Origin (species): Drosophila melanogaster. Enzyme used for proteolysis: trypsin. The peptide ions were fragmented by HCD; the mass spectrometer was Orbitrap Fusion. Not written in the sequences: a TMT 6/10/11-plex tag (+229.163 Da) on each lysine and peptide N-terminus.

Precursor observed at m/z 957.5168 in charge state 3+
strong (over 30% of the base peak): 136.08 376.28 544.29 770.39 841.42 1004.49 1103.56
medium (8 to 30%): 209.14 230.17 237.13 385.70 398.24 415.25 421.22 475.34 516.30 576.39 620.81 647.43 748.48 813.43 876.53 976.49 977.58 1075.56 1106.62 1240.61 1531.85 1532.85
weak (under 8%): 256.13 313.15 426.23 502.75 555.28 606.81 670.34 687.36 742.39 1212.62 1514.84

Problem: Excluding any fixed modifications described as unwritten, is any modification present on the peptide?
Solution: The answer is no.

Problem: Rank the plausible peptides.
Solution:
1) GQEPEAYVHVPASGLETQTATVK (confidence 99%)

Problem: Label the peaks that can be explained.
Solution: y1 at 376.28, y2 at 475.34, y3 at 576.39, y4 at 647.43, y5 at 748.48, y6 at 876.53, y7 at 977.58, y8 at 1106.62, y13 at 1531.85, b2 at 415.25, b3 at 544.29, b5 at 770.39, b6 at 841.42, b7 at 1004.49, b8 at 1103.56, b9 at 1240.61, b9^2+ at 620.81, b10^2+ at 670.34, a3 at 516.30, a5 at 742.39, a6 at 813.43, a7 at 976.49, a8 at 1075.56, a9 at 1212.62, VH-CO internal at 209.14, VH internal at 237.13, PAS internal at 256.13, PASG internal at 313.15, PASGL internal at 426.23, PASGLE internal at 555.28, imm(Y) at 136.08, intact tag at 230.17, y13 M+1 at 1532.85

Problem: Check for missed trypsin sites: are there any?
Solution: No missed cleavages.

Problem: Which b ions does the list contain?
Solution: b2, b3, b5, b6, b7, b8, b9 and b10.

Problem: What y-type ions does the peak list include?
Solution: y1, y2, y3, y4, y5, y6, y7, y8 and y13.